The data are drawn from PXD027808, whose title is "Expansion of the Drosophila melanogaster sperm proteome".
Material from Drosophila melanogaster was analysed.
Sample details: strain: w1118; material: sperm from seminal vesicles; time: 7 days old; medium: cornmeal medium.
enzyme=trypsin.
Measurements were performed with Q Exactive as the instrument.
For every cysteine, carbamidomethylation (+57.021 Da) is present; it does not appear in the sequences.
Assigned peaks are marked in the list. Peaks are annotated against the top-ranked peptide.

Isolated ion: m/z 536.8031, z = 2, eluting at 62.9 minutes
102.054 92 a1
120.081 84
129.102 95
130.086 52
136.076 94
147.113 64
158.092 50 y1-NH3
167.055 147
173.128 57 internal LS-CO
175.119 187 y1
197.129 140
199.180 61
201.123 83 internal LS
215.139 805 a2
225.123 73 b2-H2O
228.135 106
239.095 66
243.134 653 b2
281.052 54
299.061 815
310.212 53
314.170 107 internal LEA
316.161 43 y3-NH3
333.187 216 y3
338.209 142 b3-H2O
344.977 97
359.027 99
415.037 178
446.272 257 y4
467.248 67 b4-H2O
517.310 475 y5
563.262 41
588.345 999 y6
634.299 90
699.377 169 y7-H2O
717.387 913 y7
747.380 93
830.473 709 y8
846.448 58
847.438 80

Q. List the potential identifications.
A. ELLEAALSAR (0.99)

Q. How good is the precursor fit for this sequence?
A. The m/z calculates to 536.8035, so the error is -0.7 ppm.

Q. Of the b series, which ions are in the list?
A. b2.